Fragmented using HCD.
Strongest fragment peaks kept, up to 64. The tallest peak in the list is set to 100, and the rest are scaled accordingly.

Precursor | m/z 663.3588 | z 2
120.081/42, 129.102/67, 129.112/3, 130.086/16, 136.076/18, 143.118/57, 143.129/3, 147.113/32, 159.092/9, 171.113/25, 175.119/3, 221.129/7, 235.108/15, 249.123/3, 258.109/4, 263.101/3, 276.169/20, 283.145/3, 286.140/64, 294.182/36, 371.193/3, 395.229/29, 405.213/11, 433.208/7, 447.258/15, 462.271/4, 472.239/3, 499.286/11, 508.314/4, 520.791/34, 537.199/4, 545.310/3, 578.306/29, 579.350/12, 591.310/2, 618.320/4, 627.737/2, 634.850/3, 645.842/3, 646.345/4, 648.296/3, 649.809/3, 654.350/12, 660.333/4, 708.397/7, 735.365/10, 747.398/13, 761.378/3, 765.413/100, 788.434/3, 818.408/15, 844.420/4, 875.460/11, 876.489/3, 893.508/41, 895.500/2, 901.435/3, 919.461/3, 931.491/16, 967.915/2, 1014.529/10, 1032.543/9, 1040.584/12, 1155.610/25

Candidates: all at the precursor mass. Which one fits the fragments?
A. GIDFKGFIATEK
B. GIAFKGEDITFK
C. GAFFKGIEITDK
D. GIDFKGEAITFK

Choice D, GIDFKGEAITFK.

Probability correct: 0.99
Annotation: immonium F at 120.081, y1-H2O at 129.102, y1-NH3 at 130.086, a2 at 143.118, y1 at 147.113, b2 at 171.113, internal TF-CO at 221.129, internal DF-CO at 235.108, internal TF at 249.123, internal GEA at 258.109, internal DF at 263.101, y2-H2O at 276.169, b3 at 286.140, y2 at 294.182, internal GEAI at 371.193, y3 at 395.229, a4 at 405.213, b4 at 433.208, y8^2 at 447.258, y4 at 508.314, y9^2 at 520.791, y10^2 at 578.306, y5 at 579.350, b6 at 618.320, y11^2 at 634.850, prec-H2O^2 at 654.350, y6 at 708.397, y7-H2O at 747.398, y7 at 765.413, b8 at 818.408, y8-NH3 at 876.489, y8 at 893.508, b9 at 931.491, b10-H2O at 1014.529, b10 at 1032.543, y9 at 1040.584, y10 at 1155.610